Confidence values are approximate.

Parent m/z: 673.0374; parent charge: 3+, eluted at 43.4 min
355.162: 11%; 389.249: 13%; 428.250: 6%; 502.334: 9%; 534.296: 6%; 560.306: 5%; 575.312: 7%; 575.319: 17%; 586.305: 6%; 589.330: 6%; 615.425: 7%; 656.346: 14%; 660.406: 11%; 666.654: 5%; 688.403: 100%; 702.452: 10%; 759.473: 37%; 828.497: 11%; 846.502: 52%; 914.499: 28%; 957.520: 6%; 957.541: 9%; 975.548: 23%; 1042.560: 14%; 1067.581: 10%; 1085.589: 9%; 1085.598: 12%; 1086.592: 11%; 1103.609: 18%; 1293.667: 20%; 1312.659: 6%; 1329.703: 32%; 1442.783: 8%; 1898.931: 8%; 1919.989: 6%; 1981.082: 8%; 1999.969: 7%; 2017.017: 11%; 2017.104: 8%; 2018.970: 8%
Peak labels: y3 at 389.249 | y4 at 502.334 | y5 at 615.425 | y6 at 702.452 | y7 at 759.473 | y8 at 846.502 | y9 at 975.548 | y10 at 1103.609 | y12 at 1329.703 | y13 at 1442.783 | b4 at 428.250 | b5 at 575.319 | b6 at 688.403 | b8 at 914.499 | b9 at 1042.560 | b10++ at 586.305 | y8-H2O at 828.497 | y9-H2O at 957.541 | y10-H2O at 1085.598 | y12-H2O++ at 656.346 | a6 at 660.406 | parent at 2017.104 | internal PEQ at 355.162 | y10-H2O M+1 at 1086.592
First choice: KAEVFLPEQESGSLILTR 0.99
Molecular formula: C90H149N23O29 | Bond coverage: 11 of 17 | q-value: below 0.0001 | Precursor neutral mass: 2016.090 Da | Order not fixed by the main ion series: K1-V4, P7-E8, L16-R18

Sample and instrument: Species: Chryseobacterium nematophagum. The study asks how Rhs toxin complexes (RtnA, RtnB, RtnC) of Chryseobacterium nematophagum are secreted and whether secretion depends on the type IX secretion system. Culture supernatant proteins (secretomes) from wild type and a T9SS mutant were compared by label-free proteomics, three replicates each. Experimental condition: material: culture supernatant (secreted proteins); time: overnight culture; extract: TCA precipitation. Digestion was done with trypsin. Instrument of acquisition: timsTOF HT.